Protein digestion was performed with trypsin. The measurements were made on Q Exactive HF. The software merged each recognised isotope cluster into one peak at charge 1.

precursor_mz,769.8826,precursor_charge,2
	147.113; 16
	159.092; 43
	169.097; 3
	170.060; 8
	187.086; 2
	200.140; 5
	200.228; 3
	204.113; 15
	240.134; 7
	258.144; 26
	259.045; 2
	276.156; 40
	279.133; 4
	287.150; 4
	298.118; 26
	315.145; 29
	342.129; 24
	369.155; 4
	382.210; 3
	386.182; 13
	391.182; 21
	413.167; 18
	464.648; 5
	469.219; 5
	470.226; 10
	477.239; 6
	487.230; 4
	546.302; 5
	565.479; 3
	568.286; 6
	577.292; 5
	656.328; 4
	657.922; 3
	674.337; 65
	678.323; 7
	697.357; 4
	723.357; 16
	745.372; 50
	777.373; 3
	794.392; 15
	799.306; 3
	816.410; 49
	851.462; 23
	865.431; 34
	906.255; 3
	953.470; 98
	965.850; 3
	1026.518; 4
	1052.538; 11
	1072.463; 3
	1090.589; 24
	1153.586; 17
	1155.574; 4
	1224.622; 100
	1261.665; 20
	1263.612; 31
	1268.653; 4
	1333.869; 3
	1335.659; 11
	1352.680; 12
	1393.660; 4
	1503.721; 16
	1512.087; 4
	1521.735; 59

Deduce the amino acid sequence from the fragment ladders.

Precursor record: m/z 769.8826 | charge 2+ | neutral mass 1537.751 Da.

y ions in order from the C-terminus, measured from water plus a proton (19.018):
y1 147.113: +128.095 = K
y2 276.156: +129.043 = E
y3 391.182: +115.026 = D
y? 674.337: +283.155 = residues left unassigned
y? 745.372: +71.035 = A
y? 816.410: +71.038 = A
y? 953.470: +137.060 = H
y? 1052.538: +99.068 = V
y? 1153.586: +101.048 = T
y? 1224.622: +71.036 = A
y? 1352.680: +128.058 = Q
MH+ exceeds the last y ion by 186.08, corresponding to W

b series, read from the N-terminus, beginning at a proton (1.007):
b2 315.145: +314.138 = a gap that fits Q + W (order open)
b3 386.182: +71.037 = A
b4 487.230: +101.048 = T
b6 723.357: +236.127 = a gap that fits H + V (order open)
b7 794.392: +71.035 = A
b8 865.431: +71.039 = A
b? 1263.612: +398.181 = residues left unassigned
Going from the last b ion to the whole peptide (MH+ minus water): 257.14 = a gap that fits A + W, or E + K, or R + T (order open)

Partial sequence: WQATVHAA[gap 283.155]DEK.

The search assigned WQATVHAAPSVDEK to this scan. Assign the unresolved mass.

283.155 Da is PSV, whose residues add up to 283.153.
Total: 1537.753 Da calculated, 1537.751 Da from the precursor.

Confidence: 0.99
Annotated peaks: y1 147.113, immonium W 159.092, internal-AP 169.097, internal-AAP 240.134, y2-H2O 258.144, y2 276.156, a2 287.150, b2-NH3 298.118, b2 315.145, b3-NH3 369.155, b3 386.182, y3 391.182, b4-H2O 469.219, y9 2+ 477.239, b4 487.230, b5-H2O 568.286, y6-H2O 656.328, y6 674.337, b6 723.357, y7 745.372, b7-NH3 777.373, b7 794.392, y8 816.410, b8 865.431, y9 953.470, y10 1052.538, y11 1153.586, y12 1224.622, b12 1263.612, y13-NH3 1335.659, y13 1352.680